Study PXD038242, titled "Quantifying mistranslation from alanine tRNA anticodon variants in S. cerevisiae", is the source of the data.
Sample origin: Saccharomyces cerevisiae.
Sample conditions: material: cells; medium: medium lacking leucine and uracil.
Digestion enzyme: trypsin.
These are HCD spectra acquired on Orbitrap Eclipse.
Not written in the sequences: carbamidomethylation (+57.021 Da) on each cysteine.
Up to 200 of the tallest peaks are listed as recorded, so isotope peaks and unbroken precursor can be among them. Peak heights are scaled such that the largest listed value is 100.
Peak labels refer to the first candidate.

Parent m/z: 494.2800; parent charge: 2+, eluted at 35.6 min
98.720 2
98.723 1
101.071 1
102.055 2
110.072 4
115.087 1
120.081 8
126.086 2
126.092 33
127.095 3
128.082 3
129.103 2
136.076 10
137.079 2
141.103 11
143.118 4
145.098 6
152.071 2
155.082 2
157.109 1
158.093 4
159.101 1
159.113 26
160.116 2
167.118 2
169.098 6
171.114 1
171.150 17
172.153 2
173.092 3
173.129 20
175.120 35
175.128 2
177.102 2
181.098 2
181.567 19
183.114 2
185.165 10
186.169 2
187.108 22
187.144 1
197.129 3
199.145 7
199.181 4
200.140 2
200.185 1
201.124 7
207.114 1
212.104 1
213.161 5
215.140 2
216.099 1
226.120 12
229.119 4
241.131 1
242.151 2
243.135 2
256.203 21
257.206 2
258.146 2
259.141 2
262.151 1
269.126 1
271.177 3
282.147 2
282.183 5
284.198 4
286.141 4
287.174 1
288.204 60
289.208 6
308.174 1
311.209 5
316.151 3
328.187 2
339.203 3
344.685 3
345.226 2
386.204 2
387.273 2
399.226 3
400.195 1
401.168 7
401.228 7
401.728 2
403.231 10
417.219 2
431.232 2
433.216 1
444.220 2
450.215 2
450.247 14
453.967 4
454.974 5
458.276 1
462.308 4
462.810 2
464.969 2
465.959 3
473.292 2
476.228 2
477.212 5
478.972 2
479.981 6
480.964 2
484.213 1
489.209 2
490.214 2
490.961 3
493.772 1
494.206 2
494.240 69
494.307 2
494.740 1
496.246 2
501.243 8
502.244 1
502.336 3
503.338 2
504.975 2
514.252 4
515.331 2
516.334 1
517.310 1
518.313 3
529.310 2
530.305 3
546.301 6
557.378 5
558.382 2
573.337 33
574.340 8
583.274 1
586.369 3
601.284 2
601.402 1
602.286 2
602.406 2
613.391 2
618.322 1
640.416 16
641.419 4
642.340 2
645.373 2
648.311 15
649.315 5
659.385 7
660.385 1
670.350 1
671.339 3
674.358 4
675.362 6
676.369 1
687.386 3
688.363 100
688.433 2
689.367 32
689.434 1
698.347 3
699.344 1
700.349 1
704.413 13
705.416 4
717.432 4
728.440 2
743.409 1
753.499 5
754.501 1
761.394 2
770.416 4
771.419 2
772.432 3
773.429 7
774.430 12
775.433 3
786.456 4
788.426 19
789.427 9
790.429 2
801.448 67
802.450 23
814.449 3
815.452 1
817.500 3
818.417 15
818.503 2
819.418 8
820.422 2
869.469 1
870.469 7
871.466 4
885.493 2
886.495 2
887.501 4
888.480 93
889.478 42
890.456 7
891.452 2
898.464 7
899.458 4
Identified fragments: 175.120 y1 +R, 288.204 y2 +I, 403.231 y3 +D, 573.337 y4 +K[Acetyl], 287.174 y4++, 688.363 y5 +D, 344.685 y5++, 801.448 y6 +I, 401.228 y6++, 888.480 y7 +S, 187.108 b2 +VS, 700.349 b6, 157.109 y1-H2O, 158.093 y1-NH3, 271.177 y2-NH3, 386.204 y3-NH3, 670.350 y5-H2O, 671.339 y5-NH3, 870.469 y7-H2O, 169.098 b2-H2O, 282.183 b3-H2O, 159.113 a2, 173.129 SI-CO internal, 183.114 SI-H2O internal, 201.124 SI internal, 229.119 ID internal, 258.146 DK[Acetyl]-CO internal, 286.141 DK[Acetyl] internal, 316.151 SID internal, 399.226 IDK[Acetyl] internal, 401.168 DK[Acetyl]D internal, 514.252 IDK[Acetyl]D internal, 126.092 imm(K(ac)-NH3), 143.118 imm(K(ac)), 127.095 imm(K(ac)-NH3) isotope, 160.116 a2 isotope, 289.208 y2 isotope, 401.728 y6++ isotope, 574.340 y4 isotope, 689.367 y5 isotope, 802.450 y6 isotope, 871.466 y7-H2O isotope, 889.478 y7 isotope
Proposed sequence: VSIDK[Acetyl]DIR
ID confidence: 99%
Alternatives: none close
Modifications: acetylation on K5 | Molecular formula: C42H74N12O15 | Monoisotopic mass: 986.5397 Da | Error: +5.9 ppm | Protein's organism: Saccharomyces cerevisiae | Stretches of unproven order: none